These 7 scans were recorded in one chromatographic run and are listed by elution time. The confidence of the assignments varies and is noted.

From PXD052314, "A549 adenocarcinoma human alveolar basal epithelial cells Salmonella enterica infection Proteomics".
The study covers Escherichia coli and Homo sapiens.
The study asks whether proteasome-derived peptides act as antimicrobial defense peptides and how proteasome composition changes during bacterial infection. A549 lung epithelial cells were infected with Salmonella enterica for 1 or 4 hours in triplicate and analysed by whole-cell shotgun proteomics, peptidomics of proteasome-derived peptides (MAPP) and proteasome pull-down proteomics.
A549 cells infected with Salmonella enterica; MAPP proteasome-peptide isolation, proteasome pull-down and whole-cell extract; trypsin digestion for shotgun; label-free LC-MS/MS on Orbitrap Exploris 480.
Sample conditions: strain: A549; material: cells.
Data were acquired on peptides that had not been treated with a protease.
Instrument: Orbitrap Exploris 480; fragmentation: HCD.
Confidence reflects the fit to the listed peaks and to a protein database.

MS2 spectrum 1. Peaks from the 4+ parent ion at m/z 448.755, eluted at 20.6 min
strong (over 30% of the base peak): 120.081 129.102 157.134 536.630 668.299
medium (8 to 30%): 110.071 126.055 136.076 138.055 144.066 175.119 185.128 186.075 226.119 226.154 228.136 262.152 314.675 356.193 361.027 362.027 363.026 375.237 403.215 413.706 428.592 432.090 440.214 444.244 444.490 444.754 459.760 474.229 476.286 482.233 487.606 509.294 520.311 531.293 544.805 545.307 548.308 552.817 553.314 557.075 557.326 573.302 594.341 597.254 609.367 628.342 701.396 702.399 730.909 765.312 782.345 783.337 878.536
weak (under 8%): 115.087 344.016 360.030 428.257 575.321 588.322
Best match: ALFGGEPKNPGGKHKVR, probability 0.90
Modifications: none
Calculated mass: 1790.9904 Da
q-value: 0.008
Observed mass: 1790.991 Da
Explained peaks: 175.119 y1, 878.536 y8, 609.367 y11^2, 702.399 y13^2, 730.909 y14^2, 487.606 y14^3, 536.630 y15^3, 185.128 b2, 157.134 a2, 110.071 Imm-H, 120.081 Imm-F

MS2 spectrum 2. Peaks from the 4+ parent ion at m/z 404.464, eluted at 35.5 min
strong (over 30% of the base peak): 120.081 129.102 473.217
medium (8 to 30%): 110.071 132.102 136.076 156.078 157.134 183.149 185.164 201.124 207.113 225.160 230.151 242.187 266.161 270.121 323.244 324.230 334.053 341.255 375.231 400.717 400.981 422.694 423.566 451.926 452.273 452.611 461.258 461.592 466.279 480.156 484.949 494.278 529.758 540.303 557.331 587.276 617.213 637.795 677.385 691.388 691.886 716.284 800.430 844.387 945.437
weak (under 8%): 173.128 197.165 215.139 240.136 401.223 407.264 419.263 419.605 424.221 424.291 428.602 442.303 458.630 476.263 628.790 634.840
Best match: KLVTDEALDREQTP, probability 0.90
Modifications: none
Calculated mass: 1613.8261 Da
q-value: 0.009
Observed mass: 1613.827 Da
Explained peaks: 529.758 y9^2, 587.276 y10^2, 637.795 y11^2, 242.187 b2, 341.255 b3, 442.303 b4, 557.331 b5, 424.221 b11^3, 628.790 y11-18^2, 225.160 b2-17, 323.244 b3-18, 324.230 b3-17, 424.291 b4-18, 540.303 b5-17

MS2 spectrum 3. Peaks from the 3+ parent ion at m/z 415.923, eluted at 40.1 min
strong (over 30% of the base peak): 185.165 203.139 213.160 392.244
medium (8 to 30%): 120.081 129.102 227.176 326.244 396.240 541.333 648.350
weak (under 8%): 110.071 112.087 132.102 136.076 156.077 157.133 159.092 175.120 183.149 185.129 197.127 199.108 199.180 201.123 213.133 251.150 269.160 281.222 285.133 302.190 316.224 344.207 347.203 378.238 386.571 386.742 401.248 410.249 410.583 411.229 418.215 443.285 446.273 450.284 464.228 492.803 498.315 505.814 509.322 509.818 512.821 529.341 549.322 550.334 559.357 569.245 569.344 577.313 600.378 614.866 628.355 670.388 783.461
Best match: FGRIGRLVTRA, probability 0.95
Modifications: none
Calculated mass: 1244.7466 Da
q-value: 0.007
Observed mass: 1244.747 Da
Explained peaks: 347.203 y3, 446.273 y4, 559.357 y5, 386.742 y7^2, 443.285 y8^2, 344.207 b6^2, 450.284 b8^2, 512.821 y9-17^2, 541.333 y10-17^2, 783.461 b7-17, 410.249 parent-17^3, 112.087 Imm-R-17, 120.081 Imm-F, 410.583 parent-17^3+i

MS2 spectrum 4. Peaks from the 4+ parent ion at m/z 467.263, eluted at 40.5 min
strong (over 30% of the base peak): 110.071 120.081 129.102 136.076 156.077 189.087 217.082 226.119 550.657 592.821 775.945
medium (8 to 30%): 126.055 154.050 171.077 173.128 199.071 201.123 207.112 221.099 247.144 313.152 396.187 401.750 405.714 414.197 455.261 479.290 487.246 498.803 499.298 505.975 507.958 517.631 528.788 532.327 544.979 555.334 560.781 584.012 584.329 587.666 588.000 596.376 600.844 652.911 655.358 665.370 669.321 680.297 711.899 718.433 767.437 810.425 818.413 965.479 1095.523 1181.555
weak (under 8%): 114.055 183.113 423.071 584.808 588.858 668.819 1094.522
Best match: SEVDMLKIRSEFKRK, probability 0.90
Modifications: none
Calculated mass: 1865.0193 Da
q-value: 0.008
Observed mass: 1865.023 Da
Explained peaks: 532.327 y8^2, 596.376 y9^2, 652.911 y10^2, 718.433 y11^2, 479.290 y11^3, 775.945 y12^2, 517.631 y12^3, 550.657 y13^3, 217.082 b2, 129.102 y1-18, 767.437 y12-17^2, 199.071 b2-18, 189.087 a2, 120.081 Imm-F

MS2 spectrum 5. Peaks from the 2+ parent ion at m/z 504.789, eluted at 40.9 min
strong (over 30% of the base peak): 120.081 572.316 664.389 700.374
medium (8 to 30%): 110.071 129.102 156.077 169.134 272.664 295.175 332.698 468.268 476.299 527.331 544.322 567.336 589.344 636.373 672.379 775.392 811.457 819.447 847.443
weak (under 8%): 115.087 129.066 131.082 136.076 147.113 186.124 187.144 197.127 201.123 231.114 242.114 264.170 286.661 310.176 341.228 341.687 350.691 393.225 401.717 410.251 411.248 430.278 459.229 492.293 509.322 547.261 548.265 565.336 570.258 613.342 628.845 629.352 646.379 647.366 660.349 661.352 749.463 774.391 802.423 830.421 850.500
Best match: GTTIAGVVYK, probability 0.90
Modifications: none
Calculated mass: 1007.5651 Da
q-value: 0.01
Observed mass: 1007.563 Da
Explained peaks: 147.113 y1, 310.176 y2, 565.336 y5, 636.373 y6, 749.463 y7, 850.500 y8, 129.102 y1-18, 242.114 b3-18, 131.082 a2, 136.076 Imm-Y
Probable co-eluting peptide: SSRAGLQFPVGRVH, charge 3, m/z 504.28; its peaks: 156.077 y1, 411.248 y3, 459.229 b5, 468.268 y4, 567.336 y5, 572.316 b6, 664.389 y6, 700.374 b7, 811.457 y7, 847.443 b8

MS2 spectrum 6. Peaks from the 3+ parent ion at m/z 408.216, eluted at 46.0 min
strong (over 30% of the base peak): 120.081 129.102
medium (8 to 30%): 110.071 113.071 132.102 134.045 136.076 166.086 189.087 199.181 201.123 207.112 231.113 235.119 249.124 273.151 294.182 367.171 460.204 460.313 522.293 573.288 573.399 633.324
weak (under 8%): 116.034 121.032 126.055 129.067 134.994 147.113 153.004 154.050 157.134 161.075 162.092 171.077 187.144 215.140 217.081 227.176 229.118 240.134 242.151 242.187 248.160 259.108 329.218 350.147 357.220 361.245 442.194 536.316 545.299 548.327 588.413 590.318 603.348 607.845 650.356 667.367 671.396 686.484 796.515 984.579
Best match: STVIGDNTGVFL, probability 0.55; or another sequence or form, probability 0.45
Observed mass: 1221.626 Da
Explained peaks: 132.102 y1, 650.356 y6, 189.087 b2, 573.288 b6, 633.324 y6-17, 171.077 b2-18, 120.081 Imm-F

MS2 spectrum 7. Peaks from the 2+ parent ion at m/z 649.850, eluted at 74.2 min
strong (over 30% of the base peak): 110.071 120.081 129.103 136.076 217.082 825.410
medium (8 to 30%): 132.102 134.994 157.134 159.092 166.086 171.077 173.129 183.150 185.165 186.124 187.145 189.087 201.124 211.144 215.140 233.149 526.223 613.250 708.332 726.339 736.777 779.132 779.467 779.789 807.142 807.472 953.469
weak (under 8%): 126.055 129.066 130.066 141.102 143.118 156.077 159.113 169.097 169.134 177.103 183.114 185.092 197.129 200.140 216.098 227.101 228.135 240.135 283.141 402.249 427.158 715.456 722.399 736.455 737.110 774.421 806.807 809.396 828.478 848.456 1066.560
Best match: DSSHVSLVQLTL, probability 0.99
Modifications: none
Calculated mass: 1297.6878 Da
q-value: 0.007
Observed mass: 1297.685 Da
Explained peaks: 132.102 y1, 233.149 y2, 427.158 b4, 526.223 b5, 613.250 b6, 726.339 b7, 825.410 b8, 953.469 b9, 1066.560 b10, 215.140 y2-18, 708.332 b7-18, 110.071 Imm-H